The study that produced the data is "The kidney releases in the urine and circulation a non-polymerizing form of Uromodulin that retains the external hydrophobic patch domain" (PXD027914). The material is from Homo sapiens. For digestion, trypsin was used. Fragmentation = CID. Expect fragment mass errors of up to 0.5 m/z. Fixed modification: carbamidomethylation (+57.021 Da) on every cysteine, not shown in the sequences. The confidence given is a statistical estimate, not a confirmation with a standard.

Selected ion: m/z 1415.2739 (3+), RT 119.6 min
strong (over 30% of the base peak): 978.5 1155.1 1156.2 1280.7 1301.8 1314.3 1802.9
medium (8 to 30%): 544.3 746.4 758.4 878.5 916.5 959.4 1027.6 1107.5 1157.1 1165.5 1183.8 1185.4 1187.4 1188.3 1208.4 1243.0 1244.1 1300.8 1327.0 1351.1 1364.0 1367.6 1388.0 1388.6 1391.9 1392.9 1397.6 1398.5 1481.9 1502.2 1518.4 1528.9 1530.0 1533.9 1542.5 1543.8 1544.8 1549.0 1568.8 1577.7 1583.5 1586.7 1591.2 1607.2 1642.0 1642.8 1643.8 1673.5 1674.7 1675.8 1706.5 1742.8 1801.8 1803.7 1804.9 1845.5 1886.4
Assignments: 978.5 (y7) | 1107.5 (y8 +E) | 1208.4 (y9 +T) | 1481.9 (y12 +DSA) | 1351.1 (y23²⁺) | 1528.9 (y26²⁺ +NQI) | 1642.8 (y28²⁺ +LD) | 959.4 (b8) | 1642.0 (b14) | 1742.8 (b15 +T) | 1518.4 (b27²⁺) | 1568.8 (b28²⁺ +T) | 1845.5 (b32²⁺) | 1301.8 (b11 or y22²⁺)
Sequences that fit:
#1 KCDPTEVELDNQIVTATQSN(+0.98)ICDEDSATETCYTYDR via the M+1 peak, low, 50%
#2 KCDPTEVELDN(+0.98)QIVTATQSNICDEDSATETCYTYDR via the M+1 peak, very low, 20%
#3 KCDPTEVELDN(+0.98)QIVTATQSN(+0.98)ICDEDSATETCYTYDR, very low, 10%
#4 something else, very low, 20%
Deamidation and a 13C precursor both add about 1 Da.
Neutral mass: 4242.800 Da (M+1 peak)